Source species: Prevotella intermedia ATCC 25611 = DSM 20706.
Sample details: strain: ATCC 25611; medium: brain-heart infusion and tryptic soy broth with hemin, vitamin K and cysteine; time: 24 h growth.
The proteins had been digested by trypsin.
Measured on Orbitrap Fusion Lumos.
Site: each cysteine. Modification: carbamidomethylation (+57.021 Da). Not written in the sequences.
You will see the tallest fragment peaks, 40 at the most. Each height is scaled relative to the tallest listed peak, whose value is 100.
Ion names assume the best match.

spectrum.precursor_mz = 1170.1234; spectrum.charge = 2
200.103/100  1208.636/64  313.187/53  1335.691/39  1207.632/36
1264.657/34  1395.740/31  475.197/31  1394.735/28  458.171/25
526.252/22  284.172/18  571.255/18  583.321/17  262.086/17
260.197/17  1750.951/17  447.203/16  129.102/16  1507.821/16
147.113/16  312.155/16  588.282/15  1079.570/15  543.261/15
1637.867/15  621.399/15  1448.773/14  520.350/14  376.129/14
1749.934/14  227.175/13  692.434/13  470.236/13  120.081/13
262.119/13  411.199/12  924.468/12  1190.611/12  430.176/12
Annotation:
147.113	y1 +K
260.197	y2 +L
520.350	y4 +FI
621.399	y5 +T
692.434	y6 +A
1079.570	y10
1207.632	y11 +Q
1264.657	y12 +G
1335.691	y13 +A
1448.773	y14 +I
200.103	b2 +AQ
313.187	b3 +I
129.102	y1-H2O
1190.611	y11-NH3
227.175	internal-II
262.119	internal-FN
120.081	immonium F
Peptide candidates: {"AQIIGFNFIAGQGSDQATFILK": 0.99}
Mods: none
Monoisotopic mass: 2338.2321 Da
Matched intensity: 49%
Bonds covered: 12 of 21
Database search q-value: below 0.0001
Measured neutral mass: 2338.232 Da
Probable co-eluting peptide: GGM[Oxidation]NVILEISVPDVVDVLADHK (2+, m/z 1168.60): b3 262.086, y2 284.172, b4 376.129, y4 470.236, b5 475.197, y5 583.321, b6 588.282